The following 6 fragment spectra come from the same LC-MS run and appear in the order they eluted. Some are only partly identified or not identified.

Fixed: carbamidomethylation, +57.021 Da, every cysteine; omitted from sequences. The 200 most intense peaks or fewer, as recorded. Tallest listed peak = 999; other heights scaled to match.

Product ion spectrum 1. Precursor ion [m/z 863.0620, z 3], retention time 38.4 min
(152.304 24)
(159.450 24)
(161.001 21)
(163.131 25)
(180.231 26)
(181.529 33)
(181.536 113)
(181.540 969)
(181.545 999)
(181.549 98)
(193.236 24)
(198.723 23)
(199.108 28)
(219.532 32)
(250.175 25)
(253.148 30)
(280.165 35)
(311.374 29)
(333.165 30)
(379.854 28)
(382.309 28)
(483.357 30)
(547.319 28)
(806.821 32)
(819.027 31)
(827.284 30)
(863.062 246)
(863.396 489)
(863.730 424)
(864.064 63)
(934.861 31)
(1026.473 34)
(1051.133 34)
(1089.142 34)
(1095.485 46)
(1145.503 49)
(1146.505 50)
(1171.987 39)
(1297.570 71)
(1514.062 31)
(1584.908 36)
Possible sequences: no peptide assigned
Measured neutral mass: 2586.164 Da

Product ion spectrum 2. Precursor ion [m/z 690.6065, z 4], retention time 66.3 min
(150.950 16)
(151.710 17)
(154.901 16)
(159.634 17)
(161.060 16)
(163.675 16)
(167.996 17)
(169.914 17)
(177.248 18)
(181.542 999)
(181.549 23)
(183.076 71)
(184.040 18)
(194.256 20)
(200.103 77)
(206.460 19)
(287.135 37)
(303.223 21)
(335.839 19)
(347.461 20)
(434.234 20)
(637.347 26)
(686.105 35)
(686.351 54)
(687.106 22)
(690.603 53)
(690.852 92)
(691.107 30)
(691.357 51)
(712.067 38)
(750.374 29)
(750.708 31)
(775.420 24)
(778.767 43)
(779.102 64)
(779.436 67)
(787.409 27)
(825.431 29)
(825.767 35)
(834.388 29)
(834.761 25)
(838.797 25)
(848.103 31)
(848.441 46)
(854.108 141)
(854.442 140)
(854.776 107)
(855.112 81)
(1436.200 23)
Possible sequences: no peptide assigned
Measured neutral mass: 2758.397 Da

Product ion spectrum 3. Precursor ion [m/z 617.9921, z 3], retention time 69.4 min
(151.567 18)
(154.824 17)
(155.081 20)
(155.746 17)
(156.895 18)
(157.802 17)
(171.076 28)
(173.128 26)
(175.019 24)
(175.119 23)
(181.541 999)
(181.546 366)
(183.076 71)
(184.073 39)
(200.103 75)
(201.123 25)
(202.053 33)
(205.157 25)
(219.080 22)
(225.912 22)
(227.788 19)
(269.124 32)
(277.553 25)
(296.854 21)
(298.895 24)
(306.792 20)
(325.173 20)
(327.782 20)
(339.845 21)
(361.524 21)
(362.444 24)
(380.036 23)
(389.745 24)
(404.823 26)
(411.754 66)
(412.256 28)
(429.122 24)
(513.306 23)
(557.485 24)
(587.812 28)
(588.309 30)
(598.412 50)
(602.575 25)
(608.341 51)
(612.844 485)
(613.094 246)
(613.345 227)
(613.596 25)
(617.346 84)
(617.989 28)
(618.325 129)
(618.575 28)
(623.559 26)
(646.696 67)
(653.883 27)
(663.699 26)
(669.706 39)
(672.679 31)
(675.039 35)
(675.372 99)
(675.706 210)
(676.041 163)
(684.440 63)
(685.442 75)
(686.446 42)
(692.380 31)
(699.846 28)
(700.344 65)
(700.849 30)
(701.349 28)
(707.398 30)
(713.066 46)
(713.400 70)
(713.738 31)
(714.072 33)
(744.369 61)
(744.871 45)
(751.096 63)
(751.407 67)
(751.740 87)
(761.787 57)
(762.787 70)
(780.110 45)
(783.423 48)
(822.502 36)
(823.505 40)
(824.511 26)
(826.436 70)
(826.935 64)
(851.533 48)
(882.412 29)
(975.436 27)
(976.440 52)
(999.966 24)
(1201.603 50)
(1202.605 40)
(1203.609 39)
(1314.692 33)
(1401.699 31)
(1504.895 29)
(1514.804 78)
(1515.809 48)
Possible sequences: no confident match
Measured neutral mass: 1850.954 Da

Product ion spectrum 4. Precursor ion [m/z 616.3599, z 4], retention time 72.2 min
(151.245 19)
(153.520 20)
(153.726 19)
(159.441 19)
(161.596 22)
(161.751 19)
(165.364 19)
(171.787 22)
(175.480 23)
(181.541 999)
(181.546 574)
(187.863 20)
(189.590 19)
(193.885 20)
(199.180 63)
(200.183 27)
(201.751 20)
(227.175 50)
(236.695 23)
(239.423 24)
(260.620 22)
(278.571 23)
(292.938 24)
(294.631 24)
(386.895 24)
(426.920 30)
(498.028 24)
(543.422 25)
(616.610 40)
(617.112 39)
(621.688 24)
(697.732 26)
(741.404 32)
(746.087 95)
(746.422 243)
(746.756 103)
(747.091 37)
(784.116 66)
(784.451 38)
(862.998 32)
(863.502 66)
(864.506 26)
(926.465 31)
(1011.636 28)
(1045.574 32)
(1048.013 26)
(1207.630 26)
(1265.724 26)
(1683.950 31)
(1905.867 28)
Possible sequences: none found
Measured neutral mass: 2461.410 Da

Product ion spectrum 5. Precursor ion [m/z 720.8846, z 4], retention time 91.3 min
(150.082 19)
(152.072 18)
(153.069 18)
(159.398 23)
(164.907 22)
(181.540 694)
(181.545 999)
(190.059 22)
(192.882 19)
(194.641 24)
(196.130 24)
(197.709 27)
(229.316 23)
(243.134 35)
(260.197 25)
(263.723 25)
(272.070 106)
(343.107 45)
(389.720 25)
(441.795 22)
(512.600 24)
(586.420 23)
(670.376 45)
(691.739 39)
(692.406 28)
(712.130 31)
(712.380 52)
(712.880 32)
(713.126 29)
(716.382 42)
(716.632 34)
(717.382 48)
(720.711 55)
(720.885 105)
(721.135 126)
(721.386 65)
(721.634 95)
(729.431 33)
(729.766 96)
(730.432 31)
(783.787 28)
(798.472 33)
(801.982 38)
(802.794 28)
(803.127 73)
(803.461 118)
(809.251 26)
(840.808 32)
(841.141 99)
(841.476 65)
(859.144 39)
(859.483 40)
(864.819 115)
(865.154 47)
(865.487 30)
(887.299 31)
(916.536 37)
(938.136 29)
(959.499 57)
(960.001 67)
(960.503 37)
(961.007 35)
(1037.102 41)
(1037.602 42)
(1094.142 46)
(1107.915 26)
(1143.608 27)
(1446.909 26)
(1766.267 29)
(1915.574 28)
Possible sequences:
1. ECANGYLELLDHVLLTLQKPSPELK [90%]
Elemental formula: C129H210N32O40S
Explained intensity: 26%
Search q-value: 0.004
Protein's organism: Homo sapiens
Measured neutral mass: 2879.509 Da
Fragment annotation: precursor++++ isotope (721.14) | y21+++ 2nd isotope (803.46) | b2-H2O (272.07) | precursor++++ (720.89) | precursor++++ 3rd isotope (721.63) | y21+++ isotope (803.13) | precursor++++ 2nd isotope (721.39) | y6 (670.38) | b3-H2O (343.11) | y18++ isotope (1037.60) | precursor-H2O++++ (716.38) | y18++ (1037.10) | y18+++ (691.74) | y14++ (801.98) | precursor-NH3++++ (716.63) | y7 (798.47) | y19+++ (729.43) | y22+++ (840.81) | y21+++ (802.79) | y20+++ (783.79) | y2 (260.20)

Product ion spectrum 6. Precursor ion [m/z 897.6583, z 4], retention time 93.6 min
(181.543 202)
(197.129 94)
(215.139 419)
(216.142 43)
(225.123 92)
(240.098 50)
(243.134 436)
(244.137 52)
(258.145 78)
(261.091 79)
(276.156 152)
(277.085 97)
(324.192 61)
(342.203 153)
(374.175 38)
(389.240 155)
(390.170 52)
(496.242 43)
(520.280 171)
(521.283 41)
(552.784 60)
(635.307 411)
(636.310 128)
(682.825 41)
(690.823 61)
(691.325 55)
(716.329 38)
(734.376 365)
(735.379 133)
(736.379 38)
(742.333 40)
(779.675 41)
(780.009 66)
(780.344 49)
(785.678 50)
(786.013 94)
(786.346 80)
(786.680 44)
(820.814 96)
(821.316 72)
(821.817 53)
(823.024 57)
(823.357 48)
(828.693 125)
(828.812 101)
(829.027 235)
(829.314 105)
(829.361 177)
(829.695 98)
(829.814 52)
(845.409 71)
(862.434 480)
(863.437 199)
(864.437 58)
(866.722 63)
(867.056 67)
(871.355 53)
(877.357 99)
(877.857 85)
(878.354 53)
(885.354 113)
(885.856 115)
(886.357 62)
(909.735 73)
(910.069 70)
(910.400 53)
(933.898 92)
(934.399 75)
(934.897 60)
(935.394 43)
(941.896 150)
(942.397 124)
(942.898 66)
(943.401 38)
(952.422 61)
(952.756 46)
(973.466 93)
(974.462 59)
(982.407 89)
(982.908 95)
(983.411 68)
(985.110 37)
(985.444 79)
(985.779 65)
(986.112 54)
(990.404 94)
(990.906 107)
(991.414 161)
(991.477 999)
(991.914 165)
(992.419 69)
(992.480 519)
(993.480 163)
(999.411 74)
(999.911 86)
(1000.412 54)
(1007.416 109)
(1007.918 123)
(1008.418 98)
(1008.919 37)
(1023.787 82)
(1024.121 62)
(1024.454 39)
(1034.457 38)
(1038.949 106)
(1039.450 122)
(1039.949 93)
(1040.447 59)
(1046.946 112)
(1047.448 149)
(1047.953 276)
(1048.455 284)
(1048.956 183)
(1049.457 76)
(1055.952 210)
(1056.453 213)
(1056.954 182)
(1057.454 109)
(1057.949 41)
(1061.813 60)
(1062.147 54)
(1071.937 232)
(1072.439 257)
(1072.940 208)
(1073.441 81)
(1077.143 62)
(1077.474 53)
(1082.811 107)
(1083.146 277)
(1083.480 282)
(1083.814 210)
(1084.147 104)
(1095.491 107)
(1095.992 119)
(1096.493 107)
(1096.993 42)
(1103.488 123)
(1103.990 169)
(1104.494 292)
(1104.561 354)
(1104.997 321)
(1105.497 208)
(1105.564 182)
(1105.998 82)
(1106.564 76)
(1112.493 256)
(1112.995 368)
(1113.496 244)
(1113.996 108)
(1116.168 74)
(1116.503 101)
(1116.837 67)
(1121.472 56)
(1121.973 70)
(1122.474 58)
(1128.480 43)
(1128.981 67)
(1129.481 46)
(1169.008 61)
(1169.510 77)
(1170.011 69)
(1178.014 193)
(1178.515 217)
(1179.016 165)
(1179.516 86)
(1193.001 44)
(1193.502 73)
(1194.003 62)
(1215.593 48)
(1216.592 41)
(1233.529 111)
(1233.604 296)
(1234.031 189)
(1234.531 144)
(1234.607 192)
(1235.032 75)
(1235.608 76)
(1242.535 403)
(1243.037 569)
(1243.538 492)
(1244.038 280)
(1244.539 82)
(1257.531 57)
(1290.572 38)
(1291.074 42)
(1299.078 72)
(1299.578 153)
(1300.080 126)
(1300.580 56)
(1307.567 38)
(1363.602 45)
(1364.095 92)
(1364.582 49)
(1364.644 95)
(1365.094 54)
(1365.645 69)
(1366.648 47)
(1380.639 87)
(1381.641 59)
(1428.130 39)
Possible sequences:
1. EIVPYNM[+15.9949]AHNAEHEACDLLMEIEQVDMLEK [75%]
2. EIVPYNMAHNAEHEACDLLM[+15.9949]EIEQVDMLEK [25%]
Protein's organism: Homo sapiens
Measured neutral mass: 3586.604 Da
Fragment annotation (first sequence): y8 (991.48) | b21++ isotope (1243.04) | y8 isotope (992.48) | b21++ 2nd isotope (1243.54) | y7 (862.43) | b2 (243.13) | a2 (215.14) | y5 (635.31) | b21++ (1242.54) | b19++ isotope (1113.00) | y6 (734.38) | y9 (1104.56) | b19-H2O++ 3rd isotope (1105.00) | y10 (1233.60) | b19-H2O++ 2nd isotope (1104.49) | b18-H2O++ 3rd isotope (1048.46) | y27+++ 2nd isotope (1083.48) | b21++ 3rd isotope (1244.04) | y27+++ isotope (1083.15) | b18-H2O++ 2nd isotope (1047.95) | b19++ (1112.49) | b19++ 2nd isotope (1113.50) | b21+++ isotope (829.03) | b20++ isotope (1178.52) | b18++ isotope (1056.45) | b18++ (1055.95) | y27+++ 3rd isotope (1083.81) | y7 isotope (863.44) | b20++ (1178.01) | y10 isotope (1234.61) | b21-NH3++ (1234.03) | b18++ 2nd isotope (1056.95) | y9 isotope (1105.56) | b21+++ 2nd isotope (829.36) | y4 (520.28) | b19-H2O++ isotope (1103.99) | b17-H2O++ 3rd isotope (991.91) | b20++ 2nd isotope (1179.02) | y8 2nd isotope (993.48) | b17-H2O++ 2nd isotope (991.41) | y3 (389.24) | b3 (342.20) | b22++ isotope (1299.58) | y2 (276.16) | b16++ (941.90) | b18-H2O++ isotope (1047.45) | b21-NH3++ isotope (1234.53) | y6 isotope (735.38) | y5 isotope (636.31) | b22++ 2nd isotope (1300.08) | b21+++ (828.69) | b16++ isotope (942.40) | b19-H2O++ (1103.49) | b18-H2O++ (1046.95) | b21-H2O++ (1233.53) | b18++ 3rd isotope (1057.45) | b19++ 3rd isotope (1114.00) | y27+++ (1082.81) | b17-H2O++ isotope (990.91) | b21+++ 3rd isotope (829.70) | y11 (1364.64) | int. VP (197.13) | b20+++ isotope (786.01) | b17-H2O++ (990.40) | y8-H2O (973.47) | b23++ isotope (1364.10) | b2-H2O (225.12) | b20++ 3rd isotope (1179.52) | b17++ isotope (999.91) | b20+++ 2nd isotope (786.35) | b25+++ isotope (985.44) | int. ME (261.09) | y2-H2O (258.15) | b20-H2O++ isotope (1169.51) | y9 2nd isotope (1106.56) | y10 2nd isotope (1235.61) | b21-NH3++ 2nd isotope (1235.03) | b17++ (999.41) | b22++ (1299.08) | y7-NH3 (845.41) | y11 isotope (1365.65) | b20-H2O++ 2nd isotope (1170.01) | b16++ 2nd isotope (942.90) | b25+++ 2nd isotope (985.78) | b20-H2O++ (1169.01) | b3-H2O (324.19) | y9++ (552.78) | y8-H2O isotope (974.46) | y7 2nd isotope (864.44) | b22++ 3rd isotope (1300.58) | b17++ 2nd isotope (1000.41) | b25+++ 3rd isotope (986.11) | b2 isotope (244.14) | b20+++ (785.68) | y10-H2O (1215.59) | y11 2nd isotope (1366.65) | b23++ (1363.60) | b20+++ 3rd isotope (786.68) | a2 isotope (216.14) | y8++ (496.24) | b22-NH3++ isotope (1291.07) | y11++ (682.83) | y10-H2O isotope (1216.59) | y4 isotope (521.28) | y24-NH3++ (1428.13) | y6 2nd isotope (736.38) | int. LME (374.18) | b22-NH3++ (1290.57) | b16++ 3rd isotope (943.40) | b25+++ (985.11)

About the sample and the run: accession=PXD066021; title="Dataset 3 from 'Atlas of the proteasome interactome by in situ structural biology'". Species: Homo sapiens. For digestion, trypsin was used. Tandem mass spectra were obtained on Orbitrap Eclipse.